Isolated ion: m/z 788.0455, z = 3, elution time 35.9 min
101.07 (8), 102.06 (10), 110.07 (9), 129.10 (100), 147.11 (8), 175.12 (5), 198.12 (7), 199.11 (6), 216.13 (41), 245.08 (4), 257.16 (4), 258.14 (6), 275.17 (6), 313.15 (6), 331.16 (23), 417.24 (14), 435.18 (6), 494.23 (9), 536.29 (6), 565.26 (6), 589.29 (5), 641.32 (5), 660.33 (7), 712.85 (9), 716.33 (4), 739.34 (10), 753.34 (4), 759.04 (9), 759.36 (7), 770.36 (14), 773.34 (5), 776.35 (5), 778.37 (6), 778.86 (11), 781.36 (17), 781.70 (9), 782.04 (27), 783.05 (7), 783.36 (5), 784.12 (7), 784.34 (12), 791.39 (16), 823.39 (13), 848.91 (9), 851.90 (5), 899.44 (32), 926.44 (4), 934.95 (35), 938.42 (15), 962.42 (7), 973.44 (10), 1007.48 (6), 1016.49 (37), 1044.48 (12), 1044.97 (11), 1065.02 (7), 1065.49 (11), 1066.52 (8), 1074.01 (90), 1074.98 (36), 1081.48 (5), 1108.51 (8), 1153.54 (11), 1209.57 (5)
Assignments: 147.11 y1, 275.17 y2, 417.24 y4, 589.29 y6, 660.33 y7, 823.39 y8, 938.42 y9, 1066.52 y10, 1153.54 y11, 641.32 y12(2+), 791.39 y15(2+), 848.91 y16(2+), 899.44 y17(2+), 934.95 y18(2+), 1016.49 y19(2+), 1074.01 y20(2+), 716.33 y20(3+), 759.04 y21(3+), 216.13 b2, 331.16 b3, 494.23 b4, 565.26 b5, 1081.48 b10, 1209.57 b11, 712.85 b13(2+), 770.36 b14(2+), 851.90 b15(2+), 973.44 b18(2+), 1044.48 b20(2+), 1108.51 b21(2+), 129.10 y1-18, 257.16 y2-18, 258.14 y2-17, 926.44 y18-17(2+), 1007.48 y19-18(2+), 1065.49 y20-17(2+), 198.12 b2-18, 199.11 b2-17, 313.15 b3-18, 782.04 prec-18(3+), 101.07 imm. Q
Peptide matches:
1. SKDYATDTAQKSKDYAGDAAQK [secure]
PTMs: none | Molecular formula: C99H156N28O39 | Theoretical neutral mass: 2361.1084 Da | Precursor error: +2.6 ppm | Share of listed intensity explained: 76% | Bond coverage: 17 of 21 | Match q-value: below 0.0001 | Measured neutral mass: 2361.115 Da | Stretches of unproven order: T8-Q10, G17-D18

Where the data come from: Conditions of this sample: material: tempeh; extract: SDS lysate, S-Trap tryptic peptides. The protease here was trypsin. MS instrument: Orbitrap Exploris 480 | fragmentation: HCD.